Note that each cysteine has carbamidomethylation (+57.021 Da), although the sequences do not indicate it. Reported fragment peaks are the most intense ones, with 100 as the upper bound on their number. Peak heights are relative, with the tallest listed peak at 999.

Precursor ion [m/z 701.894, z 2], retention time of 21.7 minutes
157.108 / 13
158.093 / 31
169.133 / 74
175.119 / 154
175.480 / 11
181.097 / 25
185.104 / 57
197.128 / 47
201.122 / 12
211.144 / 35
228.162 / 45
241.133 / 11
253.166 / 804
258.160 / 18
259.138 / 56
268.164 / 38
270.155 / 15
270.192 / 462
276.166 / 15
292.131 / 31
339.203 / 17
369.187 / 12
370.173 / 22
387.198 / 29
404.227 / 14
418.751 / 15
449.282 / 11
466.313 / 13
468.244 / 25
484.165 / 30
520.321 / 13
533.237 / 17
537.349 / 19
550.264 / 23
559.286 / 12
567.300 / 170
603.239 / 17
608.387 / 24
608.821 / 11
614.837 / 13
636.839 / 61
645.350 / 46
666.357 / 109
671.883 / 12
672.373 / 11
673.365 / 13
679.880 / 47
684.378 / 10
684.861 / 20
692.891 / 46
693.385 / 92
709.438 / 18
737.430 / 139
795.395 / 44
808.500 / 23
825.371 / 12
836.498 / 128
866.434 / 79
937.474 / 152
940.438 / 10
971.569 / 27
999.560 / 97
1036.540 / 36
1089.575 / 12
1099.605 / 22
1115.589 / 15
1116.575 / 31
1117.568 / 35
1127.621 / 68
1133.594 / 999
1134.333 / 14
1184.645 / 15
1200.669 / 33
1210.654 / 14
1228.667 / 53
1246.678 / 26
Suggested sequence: LRPVAAEVYQTR (0.99)
Modifications: none; Theoretical neutral mass: 1401.7728 Da; Backbone bonds with an ion: 11 of 11; From protein: Lactotransferrin (LTF, O77811); Position in protein: 80-91; Neutral mass: 1401.773 Da
Assigned peaks: 1133.594: y10, 253.166: b2-NH3, 270.192: b2, 567.300: y10 2+, 175.119: y1, 937.474: y8, 737.430: b7, 836.498: b8, 666.357: y5, 999.560: b9, 693.385: precursor-NH3 2+, 866.434: y7, 169.133: int PV-CO, 1127.621: b10, 636.839: y11-NH3 2+, 259.138: y2-NH3, 1228.667: b11, 197.128: int PV, 692.891: precursor-H2O 2+, 645.350: y11 2+, 795.395: y6, 268.164: int PVA, 1036.540: y9, 1200.669: a11, 292.131: int YQ, 1116.575: y10-NH3, 158.093: y1-NH3, 387.198: y3-NH3, 971.569: a9, 468.244: int PVAAE, 608.387: b6, 808.500: a8, 550.264: y4-NH3, 537.349: b5, 709.438: a7, 339.203: int PVAA, 1115.589: y10-H2O, 276.166: y2, 418.751: b8 2+, 404.227: y3, 1210.654: b11-H2O, 520.321: b5-NH3, 157.108: y1-H2O, 466.313: b4, 614.837: b11 2+, 449.282: b4-NH3

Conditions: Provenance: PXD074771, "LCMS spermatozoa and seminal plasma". Biological source: Equus caballus. Conditions of this sample: material: seminal plasma. Proteins were proteolysed with trypsin. Setup: Q Exactive HF, HCD.